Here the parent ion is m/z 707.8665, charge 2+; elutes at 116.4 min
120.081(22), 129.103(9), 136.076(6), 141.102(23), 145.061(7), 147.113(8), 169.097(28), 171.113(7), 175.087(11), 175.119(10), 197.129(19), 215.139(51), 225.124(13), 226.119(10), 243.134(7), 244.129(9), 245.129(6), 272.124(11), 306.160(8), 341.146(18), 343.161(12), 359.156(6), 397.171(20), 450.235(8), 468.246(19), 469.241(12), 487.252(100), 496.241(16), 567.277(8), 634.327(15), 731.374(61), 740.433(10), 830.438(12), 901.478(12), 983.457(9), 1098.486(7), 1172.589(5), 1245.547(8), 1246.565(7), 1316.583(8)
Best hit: ELN(+0.98)GVAVPFPGADK
Confidence: secure, 98%
Modifications: deamidation on N3
Calculated monoisotopic mass: 1413.7140 Da
Mass error: +3.1 ppm
Matched intensity: 70%
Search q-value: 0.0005
Protein match: Lipid droplet localized protein (ldp-1, Q9GZE9)
Residues: 234-247
Ion assignments: 147.113 is y1, 487.252 is y5, 731.374 is y7, 830.438 is y8, 901.478 is y9, 1172.589 is y12, 243.134 is b2, 129.103 is y1-H2O, 244.129 is y2-H2O, 469.241 is y5-H2O, 225.124 is b2-H2O, 397.171 is b4-H2O, 496.241 is b5-H2O, 567.277 is b6-H2O, 215.139 is a2, 171.113 is int VA, 197.129 is int VP, 226.119 is int PGA, 245.129 is int PF, 272.124 is int N(+0.98)GV, 341.146 is int PGAD, 343.161 is int N(+0.98)GVA, 120.081 is immonium F

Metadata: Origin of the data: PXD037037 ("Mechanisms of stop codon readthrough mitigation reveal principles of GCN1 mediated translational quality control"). Organisms in this study: Caenorhabditis elegans and Homo sapiens. The peptides come from proteins digested with trypsin. Which instrument and fragmentation? Q Exactive HF and HCD.